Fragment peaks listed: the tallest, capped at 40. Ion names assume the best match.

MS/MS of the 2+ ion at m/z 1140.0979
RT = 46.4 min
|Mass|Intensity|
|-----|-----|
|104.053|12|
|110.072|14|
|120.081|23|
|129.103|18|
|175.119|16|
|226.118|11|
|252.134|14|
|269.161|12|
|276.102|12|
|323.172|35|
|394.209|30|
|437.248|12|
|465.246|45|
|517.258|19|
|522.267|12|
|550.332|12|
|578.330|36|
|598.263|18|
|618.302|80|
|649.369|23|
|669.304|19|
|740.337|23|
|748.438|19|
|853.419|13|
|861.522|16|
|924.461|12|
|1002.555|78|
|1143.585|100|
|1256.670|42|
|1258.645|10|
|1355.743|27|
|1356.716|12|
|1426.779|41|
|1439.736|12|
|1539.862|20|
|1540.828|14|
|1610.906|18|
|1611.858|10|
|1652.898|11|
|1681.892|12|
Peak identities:
1143.59: y(10)+
618.30: y(5)+
1002.56: y(20)++
465.25: int PPGAAA
1256.67: y(11)+
1426.78: y(13)+
323.17: int PPGA
394.21: int PPGAA
1355.74: y(12)+
740.34: b(9)+
1539.86: y(14)+
669.30: b(8)+
517.26: y(4)+
598.26: b(7)+
1610.91: y(15)+
175.12: y(1)+
252.13: int PPG
853.42: b(10)+
924.46: b(11)+
104.05: imm. M
276.10: b(3)+
226.12: int PGA
Best hit: SGMPPGAAAIAVLPVTLDTPMNR [almost certain, 99%]
PTMs: none; Precursor mass error: -0.0 ppm; Share of listed intensity explained: 71%; From protein: Dihydropteridine reductase (QDPR, P09417); Protein positions: 169-191; Species: Homo sapiens; Precursor neutral mass: 2278.181 Da; Residues whose order the peaks leave open: S1-M3, P4-A7, P14-D18, P20-N22

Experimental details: The origin of the sample is Homo sapiens. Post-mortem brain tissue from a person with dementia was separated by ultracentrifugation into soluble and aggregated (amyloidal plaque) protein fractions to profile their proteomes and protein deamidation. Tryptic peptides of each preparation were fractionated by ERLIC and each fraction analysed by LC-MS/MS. Experimental condition: run type: fraction series; material: post-mortem brain tissue; clinical group: dementia; fraction: ERLIC fraction 04. Precursors were fragmented using HCD.